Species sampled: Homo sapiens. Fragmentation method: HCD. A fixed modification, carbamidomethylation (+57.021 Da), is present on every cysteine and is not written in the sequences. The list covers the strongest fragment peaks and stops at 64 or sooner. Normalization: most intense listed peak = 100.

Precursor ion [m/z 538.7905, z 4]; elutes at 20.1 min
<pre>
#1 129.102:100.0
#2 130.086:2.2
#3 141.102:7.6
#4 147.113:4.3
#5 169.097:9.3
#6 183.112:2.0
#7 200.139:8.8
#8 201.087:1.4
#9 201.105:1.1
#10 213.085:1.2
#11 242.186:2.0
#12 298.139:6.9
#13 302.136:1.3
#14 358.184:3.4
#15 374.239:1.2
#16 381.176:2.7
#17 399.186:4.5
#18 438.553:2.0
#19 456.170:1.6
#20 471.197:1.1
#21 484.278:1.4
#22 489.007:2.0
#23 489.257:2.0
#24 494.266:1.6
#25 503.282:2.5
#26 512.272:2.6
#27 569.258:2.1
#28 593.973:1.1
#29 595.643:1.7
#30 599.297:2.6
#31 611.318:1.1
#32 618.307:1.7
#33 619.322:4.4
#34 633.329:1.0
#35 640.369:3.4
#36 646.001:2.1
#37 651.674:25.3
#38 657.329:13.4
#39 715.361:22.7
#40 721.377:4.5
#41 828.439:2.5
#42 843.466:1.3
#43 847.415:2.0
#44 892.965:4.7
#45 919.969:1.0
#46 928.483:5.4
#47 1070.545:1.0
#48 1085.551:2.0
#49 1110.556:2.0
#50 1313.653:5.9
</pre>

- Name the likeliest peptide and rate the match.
  AKPAETLKPMGNAKPDENLK (confidence 99%)

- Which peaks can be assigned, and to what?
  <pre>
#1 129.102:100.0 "y1-H2O"
#2 130.086:2.2 "y1-NH3"
#3 141.102:7.6 "internal PA-CO"
#4 147.113:4.3 "y1"
#5 169.097:9.3 "internal PA"
#6 183.112:2.0 "b2-NH3"
#7 200.139:8.8 "b2"
#8 201.087:1.4 "internal AE"
#9 201.105:1.1 "n/a"
#10 213.085:1.2 "internal PD"
#11 242.186:2.0 "y2-H2O"
#12 298.139:6.9 "internal PAE"
#13 302.136:1.3 "internal AET"
#14 358.184:3.4 "y6^2"
#15 374.239:1.2 "y3"
#16 381.176:2.7 "n/a"
#17 399.186:4.5 "internal PAET"
#18 438.553:2.0 "y12^3"
#19 456.170:1.6 "internal PDEN"
#20 471.197:1.1 "n/a"
#21 484.278:1.4 "n/a"
#22 489.007:2.0 "y18^4"
#23 489.257:2.0 "y18^4 iso1"
#24 494.266:1.6 "n/a"
#25 503.282:2.5 "y4"
#26 512.272:2.6 "internal PAETL"
#27 569.258:2.1 "internal PDENL"
#28 593.973:1.1 "n/a"
#29 595.643:1.7 "y16^3"
#30 599.297:2.6 "internal PMGNAK"
#31 611.318:1.1 "b12-NH3^2"
#32 618.307:1.7 "y5"
#33 619.322:4.4 "y17^3"
#34 633.329:1.0 "n/a"
#35 640.369:3.4 "internal PAETLK"
#36 646.001:2.1 "n/a"
#37 651.674:25.3 "y18^3"
#38 657.329:13.4 "y12^2"
#39 715.361:22.7 "y6"
#40 721.377:4.5 "y13^2"
#41 828.439:2.5 "y15^2"
#42 843.466:1.3 "n/a"
#43 847.415:2.0 "n/a"
#44 892.965:4.7 "y16^2"
#45 919.969:1.0 "y17-NH3^2"
#46 928.483:5.4 "y17^2"
#47 1070.545:1.0 "n/a"
#48 1085.551:2.0 "y10"
#49 1110.556:2.0 "n/a"
#50 1313.653:5.9 "y12"
</pre>